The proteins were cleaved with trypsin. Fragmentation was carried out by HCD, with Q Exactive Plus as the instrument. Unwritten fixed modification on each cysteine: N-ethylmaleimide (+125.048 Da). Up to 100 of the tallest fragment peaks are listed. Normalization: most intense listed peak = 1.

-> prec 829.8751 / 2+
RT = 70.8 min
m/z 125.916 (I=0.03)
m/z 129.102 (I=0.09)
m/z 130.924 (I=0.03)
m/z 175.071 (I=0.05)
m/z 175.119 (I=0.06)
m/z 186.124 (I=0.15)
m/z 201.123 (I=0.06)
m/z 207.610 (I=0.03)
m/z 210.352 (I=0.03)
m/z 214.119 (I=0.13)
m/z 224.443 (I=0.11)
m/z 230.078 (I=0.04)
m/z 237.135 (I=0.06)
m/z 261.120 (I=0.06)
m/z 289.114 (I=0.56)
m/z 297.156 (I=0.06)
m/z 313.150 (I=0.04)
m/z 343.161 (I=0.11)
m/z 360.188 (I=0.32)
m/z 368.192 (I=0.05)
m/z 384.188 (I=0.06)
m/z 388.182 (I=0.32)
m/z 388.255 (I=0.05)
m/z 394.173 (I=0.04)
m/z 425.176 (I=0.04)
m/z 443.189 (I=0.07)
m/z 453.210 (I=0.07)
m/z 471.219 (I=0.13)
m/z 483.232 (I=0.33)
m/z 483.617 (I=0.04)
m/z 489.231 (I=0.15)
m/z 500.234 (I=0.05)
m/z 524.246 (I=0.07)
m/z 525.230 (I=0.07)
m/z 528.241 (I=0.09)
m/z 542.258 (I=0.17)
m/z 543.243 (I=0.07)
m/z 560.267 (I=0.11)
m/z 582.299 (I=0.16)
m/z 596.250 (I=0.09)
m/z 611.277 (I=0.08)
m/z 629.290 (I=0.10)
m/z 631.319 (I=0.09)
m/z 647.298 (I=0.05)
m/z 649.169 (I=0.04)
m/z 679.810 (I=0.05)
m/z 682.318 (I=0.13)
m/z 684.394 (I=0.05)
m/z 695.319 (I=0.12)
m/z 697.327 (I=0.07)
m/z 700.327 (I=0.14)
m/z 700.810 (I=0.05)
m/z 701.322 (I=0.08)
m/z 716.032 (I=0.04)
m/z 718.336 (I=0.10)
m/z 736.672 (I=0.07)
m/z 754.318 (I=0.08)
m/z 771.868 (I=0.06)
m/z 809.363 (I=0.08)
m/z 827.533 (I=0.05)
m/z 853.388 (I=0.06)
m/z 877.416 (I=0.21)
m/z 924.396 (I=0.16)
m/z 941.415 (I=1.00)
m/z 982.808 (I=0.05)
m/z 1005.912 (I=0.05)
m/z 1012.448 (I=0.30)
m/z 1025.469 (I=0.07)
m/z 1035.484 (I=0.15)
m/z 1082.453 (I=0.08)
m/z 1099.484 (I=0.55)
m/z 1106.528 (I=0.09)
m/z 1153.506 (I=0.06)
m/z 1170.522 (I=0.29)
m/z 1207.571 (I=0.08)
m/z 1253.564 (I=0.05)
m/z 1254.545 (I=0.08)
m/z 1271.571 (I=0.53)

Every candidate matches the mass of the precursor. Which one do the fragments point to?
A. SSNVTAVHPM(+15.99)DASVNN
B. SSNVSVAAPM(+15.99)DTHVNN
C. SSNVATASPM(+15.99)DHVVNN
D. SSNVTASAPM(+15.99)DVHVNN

D fits best. Totals of matched b and y ions: 8 for A, 6 for B, 11 for C and 15 for D.

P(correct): 99%
Peak annotations:
y4 483.232
y5 582.299
y6 697.327
y8 941.415
y9 1012.448
y10 1099.484
y11 1170.522
y12 1271.571
b2 175.071
b3 289.114
b4 388.182
b5 489.231
b6 560.267
b7 647.298
b8 718.336
y2-NH3 230.078
y8-CH4SO 877.416
y8-NH3 924.396
y10-CH4SO 1035.484
y10-NH3 1082.453
y11-CH4SO 1106.528
y12-CH4SO 1207.571
y12-H2O 1253.564
y12-NH3 1254.545
b6-H2O 542.258
b6-NH3 543.243
b7-H2O 629.290
b8-H2O 700.327
a3 261.120
a4 360.188
internal NV-CO 186.124
internal VT 201.123
internal NV 214.119
internal VH 237.135
internal PM(+15.99)DVH 596.250
internal PM(+15.99)DVHV 695.319